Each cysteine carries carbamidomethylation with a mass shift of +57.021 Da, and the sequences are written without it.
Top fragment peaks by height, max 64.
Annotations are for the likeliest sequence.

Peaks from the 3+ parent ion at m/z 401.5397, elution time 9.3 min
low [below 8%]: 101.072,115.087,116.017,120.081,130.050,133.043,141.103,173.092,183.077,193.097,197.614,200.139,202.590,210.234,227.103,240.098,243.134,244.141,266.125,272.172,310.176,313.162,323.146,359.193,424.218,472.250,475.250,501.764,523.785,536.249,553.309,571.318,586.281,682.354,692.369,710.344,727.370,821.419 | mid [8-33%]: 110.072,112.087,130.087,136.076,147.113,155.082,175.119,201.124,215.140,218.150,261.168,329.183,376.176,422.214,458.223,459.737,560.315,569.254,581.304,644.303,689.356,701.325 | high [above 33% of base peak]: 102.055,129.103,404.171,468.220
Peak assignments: 147.113 y1; 218.150 y2; 475.250 y4; 359.193 y6^2+; 501.764 y8^2+; 129.103 y1-H2O; 130.087 y1-NH3; 200.139 y2-H2O; 201.124 y2-NH3; 329.183 y3-H2O; 458.223 y4-NH3; 586.281 y5-H2O; 183.077 b2-H2O; 468.220 b4-H2O; 581.304 b5-H2O; 710.344 b6-H2O; 102.055 a1; 173.092 a2; 101.072 imm. Q; 112.087 imm. R-NH3
Best candidate: EAERLEQEAK
ID confidence: 99%
Not ruled out: none
Elemental formula: C49H83N15O20
Theoretical neutral mass: 1201.5939 Da
Intensity explained: 43%
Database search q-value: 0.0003
Neutral mass: 1201.597 Da

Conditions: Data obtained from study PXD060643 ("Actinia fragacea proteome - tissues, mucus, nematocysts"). The sample was obtained from Actinia fragacea. Experimental condition: extract: SDT buffer protein extract, trypsin digest. Enzymatic digestion was performed using trypsin. Spectra were recorded on Q Exactive HF using HCD fragmentation.